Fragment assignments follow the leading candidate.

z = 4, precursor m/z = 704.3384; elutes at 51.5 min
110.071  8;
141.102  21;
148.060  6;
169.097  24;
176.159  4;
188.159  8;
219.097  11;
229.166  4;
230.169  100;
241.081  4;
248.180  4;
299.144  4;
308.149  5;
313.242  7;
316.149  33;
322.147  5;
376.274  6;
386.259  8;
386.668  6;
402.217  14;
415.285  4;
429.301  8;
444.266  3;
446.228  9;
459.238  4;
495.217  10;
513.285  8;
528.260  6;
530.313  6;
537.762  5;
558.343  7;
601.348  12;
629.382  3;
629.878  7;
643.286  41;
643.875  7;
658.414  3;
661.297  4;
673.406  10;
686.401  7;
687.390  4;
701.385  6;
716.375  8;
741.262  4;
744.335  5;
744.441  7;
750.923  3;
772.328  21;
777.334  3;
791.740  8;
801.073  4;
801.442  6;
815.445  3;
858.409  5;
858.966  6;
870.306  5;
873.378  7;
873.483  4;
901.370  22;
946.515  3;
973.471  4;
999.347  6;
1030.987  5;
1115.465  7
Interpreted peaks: y1 +E 148.06, y2 +A 219.10, y3 +P 316.15, y4 +K[+229.1629] 673.41, y5 +A 744.44, y6 +E 873.48, y12²⁺ 801.44, y13²⁺ +D 858.97, b2 +[+229.1629]-GD 402.22, b3 +G 459.24, b5 +S[+79.9663]D 741.26, b6 +E 870.31, b7 +E 999.35, b4-H3PO4 528.26, b5-H3PO4 643.29, b6-H3PO4 772.33, b7-H3PO4 901.37, b9-H3PO4 1115.47, b13-H3PO4²⁺ 858.41, internal DGK[+229.1629] 530.31, internal EAK[+229.1629] 558.34, internal DGK[+229.1629]A 601.35, internal VDGK[+229.1629] 629.38, whole tag 230.17
Peptide matches:
1. [+229.1629]-GDGS[+79.9663]DEEVDGK[+229.1629]ADGAEAK[+229.1629]PAE 99%
Share of listed intensity explained: 57%; Observed mass: 2813.324 Da; Specificity: one end was not made by the enzyme; Order not shown by the fragments: G1-D2, S4-D5, G10-A15

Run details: Taxonomy: Homo sapiens. The sample: strain: KKU-213; material: biliary tract cancer cells; extract: IMAC phosphopeptide enrichment. The sample was digested using trypsin. Source instrument: Q Exactive.